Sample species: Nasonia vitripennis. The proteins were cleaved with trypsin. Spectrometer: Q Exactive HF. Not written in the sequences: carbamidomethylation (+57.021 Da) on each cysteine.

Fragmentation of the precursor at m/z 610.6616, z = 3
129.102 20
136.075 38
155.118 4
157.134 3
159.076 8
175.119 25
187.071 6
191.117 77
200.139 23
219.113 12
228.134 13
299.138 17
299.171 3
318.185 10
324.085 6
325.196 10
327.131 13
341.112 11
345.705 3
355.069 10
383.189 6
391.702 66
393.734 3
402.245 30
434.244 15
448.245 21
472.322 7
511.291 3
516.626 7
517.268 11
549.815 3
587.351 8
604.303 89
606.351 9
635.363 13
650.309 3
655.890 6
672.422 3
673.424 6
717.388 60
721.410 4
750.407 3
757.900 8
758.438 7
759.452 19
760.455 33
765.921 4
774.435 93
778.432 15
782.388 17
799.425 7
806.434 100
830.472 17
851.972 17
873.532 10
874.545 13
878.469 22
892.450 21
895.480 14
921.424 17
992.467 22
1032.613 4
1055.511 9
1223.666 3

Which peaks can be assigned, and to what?
y1 at 175.119; y3 at 402.245; y4 at 517.268; y5 at 604.303; y6 at 717.388; y7 at 830.472; y14^2 at 806.434; b2 at 219.113; y11-CH4SO at 1223.666; y14-CH4SO^2 at 774.435; b7-H2O at 721.410; a2 at 191.117; int PAR at 325.196; int PARPVN at 635.363

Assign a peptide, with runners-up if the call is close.
AFPARPVNM[+15.9949]LLSDINR (confidence 99%)

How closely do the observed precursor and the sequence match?
A theoretical m/z of 610.6612 puts the error at +0.6 ppm.

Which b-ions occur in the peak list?
b2.